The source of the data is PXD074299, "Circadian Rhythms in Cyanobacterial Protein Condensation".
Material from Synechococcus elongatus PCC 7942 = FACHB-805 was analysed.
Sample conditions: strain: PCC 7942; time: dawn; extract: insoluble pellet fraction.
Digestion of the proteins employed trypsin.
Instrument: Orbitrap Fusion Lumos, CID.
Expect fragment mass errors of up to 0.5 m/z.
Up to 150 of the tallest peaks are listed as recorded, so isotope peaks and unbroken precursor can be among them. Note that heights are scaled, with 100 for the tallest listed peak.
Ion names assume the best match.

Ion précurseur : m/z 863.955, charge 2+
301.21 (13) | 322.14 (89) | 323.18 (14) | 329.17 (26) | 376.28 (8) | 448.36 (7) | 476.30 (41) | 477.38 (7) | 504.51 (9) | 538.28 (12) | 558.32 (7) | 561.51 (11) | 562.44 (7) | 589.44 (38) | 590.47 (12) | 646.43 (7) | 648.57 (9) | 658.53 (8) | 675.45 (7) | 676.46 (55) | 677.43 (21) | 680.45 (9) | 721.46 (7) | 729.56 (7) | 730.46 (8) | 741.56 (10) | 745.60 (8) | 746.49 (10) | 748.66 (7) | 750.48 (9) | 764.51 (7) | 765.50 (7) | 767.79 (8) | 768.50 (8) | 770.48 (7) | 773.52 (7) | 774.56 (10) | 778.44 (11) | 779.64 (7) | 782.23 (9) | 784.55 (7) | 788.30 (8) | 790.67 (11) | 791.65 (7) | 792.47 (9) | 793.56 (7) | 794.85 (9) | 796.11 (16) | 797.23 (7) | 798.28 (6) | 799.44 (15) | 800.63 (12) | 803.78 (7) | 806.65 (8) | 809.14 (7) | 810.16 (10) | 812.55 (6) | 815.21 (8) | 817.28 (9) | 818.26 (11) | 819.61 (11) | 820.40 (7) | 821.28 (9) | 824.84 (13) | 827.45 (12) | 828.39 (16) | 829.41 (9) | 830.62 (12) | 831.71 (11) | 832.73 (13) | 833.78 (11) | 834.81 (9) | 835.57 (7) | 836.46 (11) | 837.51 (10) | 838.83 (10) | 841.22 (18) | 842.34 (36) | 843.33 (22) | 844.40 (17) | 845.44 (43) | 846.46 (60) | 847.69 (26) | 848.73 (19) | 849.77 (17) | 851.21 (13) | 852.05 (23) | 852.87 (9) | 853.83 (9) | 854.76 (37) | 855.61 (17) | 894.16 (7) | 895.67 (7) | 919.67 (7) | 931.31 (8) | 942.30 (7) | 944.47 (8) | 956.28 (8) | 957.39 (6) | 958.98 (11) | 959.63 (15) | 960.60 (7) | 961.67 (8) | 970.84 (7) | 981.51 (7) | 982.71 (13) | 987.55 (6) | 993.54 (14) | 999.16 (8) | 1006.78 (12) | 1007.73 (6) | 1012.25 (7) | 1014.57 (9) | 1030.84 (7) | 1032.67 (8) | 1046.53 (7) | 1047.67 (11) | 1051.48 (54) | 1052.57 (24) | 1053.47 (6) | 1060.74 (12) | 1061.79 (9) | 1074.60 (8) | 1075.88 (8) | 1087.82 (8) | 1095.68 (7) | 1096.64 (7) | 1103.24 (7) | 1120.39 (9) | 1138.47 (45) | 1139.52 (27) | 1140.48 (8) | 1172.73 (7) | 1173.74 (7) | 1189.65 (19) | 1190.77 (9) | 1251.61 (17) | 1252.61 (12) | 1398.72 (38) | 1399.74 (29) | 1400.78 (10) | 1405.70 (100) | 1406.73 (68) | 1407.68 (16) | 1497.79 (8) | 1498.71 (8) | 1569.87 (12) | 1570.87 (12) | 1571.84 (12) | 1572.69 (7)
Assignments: 322.14 (y2 +FR); 538.28 (y4 +TD); 1051.48 (y8); 1138.47 (y9 +S); 1251.61 (y10 +L); 1398.72 (y11 +F); 329.17 (b1 +[+229.1629]-V); 476.30 (b2 +F); 589.44 (b3 +L); 676.46 (b4 +S); 773.52 (b5 +P); 959.63 (b6 +W); 1060.74 (b7 +T); 1189.65 (b8 +E); 1405.70 (b10 +TD); 301.21 (a1); 448.36 (a2); 1032.67 (a7); 854.76 (p-H2O²⁺); 477.38 (b2 M+1); 590.47 (b3 M+1); 677.43 (b4 M+1); 960.60 (b6 M+1); 1052.57 (y8 M+1); 1061.79 (b7 M+1); 1139.52 (y9 M+1); 1190.77 (b8 M+1); 1252.61 (y10 M+1); 1399.74 (y11 M+1); 1406.73 (b10 M+1)
Peptide: [+229.1629]-VFLSPWTETDFR [0.99]
Modifications: a TMT 6/10/11-plex tag on the N-terminus
Chemical formula: C79[13C]4H120N17[15N]O22
Bond coverage: 9 of 11
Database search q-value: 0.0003
Observed mass: 1725.895 Da